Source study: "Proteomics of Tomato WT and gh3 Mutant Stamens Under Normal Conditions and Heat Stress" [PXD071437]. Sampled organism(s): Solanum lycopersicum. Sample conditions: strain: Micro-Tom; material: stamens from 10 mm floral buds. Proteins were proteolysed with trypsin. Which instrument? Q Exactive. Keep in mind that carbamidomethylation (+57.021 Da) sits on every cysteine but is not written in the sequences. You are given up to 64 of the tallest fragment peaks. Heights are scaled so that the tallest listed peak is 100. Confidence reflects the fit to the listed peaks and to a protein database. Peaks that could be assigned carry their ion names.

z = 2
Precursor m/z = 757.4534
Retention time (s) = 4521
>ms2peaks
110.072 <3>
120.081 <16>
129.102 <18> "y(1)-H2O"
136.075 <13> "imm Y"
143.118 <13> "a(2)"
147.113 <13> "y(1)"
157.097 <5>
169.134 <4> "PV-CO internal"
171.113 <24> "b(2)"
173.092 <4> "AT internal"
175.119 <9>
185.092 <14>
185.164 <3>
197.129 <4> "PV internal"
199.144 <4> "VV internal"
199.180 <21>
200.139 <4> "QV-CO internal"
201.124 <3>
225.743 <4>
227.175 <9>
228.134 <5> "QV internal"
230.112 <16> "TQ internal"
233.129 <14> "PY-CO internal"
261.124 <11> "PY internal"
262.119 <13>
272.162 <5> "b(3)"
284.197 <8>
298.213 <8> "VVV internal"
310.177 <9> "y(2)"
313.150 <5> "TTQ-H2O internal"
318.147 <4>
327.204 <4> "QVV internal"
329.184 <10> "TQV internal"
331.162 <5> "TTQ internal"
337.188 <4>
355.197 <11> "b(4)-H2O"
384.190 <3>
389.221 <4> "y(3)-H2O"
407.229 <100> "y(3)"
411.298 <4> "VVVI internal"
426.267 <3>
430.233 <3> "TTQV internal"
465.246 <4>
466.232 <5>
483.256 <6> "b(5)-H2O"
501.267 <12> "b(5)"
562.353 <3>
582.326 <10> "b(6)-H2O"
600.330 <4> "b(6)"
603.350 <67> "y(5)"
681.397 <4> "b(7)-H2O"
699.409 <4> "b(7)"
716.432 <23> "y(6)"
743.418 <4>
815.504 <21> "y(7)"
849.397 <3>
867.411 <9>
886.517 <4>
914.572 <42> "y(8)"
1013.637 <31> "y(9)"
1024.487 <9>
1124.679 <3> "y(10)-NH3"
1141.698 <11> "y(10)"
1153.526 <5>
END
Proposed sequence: VATTQVVVIPVPYK
Confidence: 0.99
Modifications: none
Calculated monoisotopic mass: 1512.8916 Da
Mass error: +0.4 ppm
Intensity explained: 76%
Protein's organism: Solanum lycopersicum
Observed mass: 1512.892 Da